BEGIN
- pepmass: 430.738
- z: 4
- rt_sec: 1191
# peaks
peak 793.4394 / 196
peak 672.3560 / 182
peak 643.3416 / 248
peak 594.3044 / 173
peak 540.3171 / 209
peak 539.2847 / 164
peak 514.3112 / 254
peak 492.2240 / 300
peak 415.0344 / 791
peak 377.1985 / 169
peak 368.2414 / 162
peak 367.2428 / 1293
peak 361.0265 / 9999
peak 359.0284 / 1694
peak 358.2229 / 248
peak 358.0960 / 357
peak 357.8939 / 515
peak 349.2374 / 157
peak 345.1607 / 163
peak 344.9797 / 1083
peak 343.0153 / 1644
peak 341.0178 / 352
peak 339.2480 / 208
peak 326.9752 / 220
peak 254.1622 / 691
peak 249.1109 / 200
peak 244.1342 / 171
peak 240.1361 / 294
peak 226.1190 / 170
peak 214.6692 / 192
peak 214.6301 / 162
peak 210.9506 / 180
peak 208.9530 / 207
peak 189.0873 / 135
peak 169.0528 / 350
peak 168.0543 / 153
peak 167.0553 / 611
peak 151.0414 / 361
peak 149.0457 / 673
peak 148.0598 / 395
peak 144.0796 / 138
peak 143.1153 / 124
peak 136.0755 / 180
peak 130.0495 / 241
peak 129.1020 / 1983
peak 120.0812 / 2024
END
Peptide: RPLFEKKSLEDKTE
Probability correct: 0.99
Molecular formula: C76H126N20O25; Calculated mass: 1718.9203 Da; Explained intensity: 22%; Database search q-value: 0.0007; Precursor neutral mass: 1718.923 Da
Peak annotations:
| m/z | ion |
|---|---|
| 120.0812 | immonium F |
| 130.0495 | y1-H2O+ |
| 148.0598 | y1+ |
| 249.1109 | y2+ |
| 254.1622 | b2+ |
| 339.2480 | a3+ |
| 349.2374 | b3-H2O+ |
| 367.2428 | b3+ |
| 368.2414 | b3+ isotope |
| 377.1985 | y3+ |
| 492.2240 | y4+ |
| 514.3112 | b4+ |
| 539.2847 | y9++ |
| 643.3416 | b5+ |
| 672.3560 | b11++ |

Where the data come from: The sample was obtained from Homo sapiens. Recorded for this sample: material: blood serum; clinical group: healthy; extract: endogenous peptides (below 10 kDa ultrafiltrate, C18 desalted). The peptides were analyzed without enzymatic digestion. Note that the instrument was Q Exactive HF.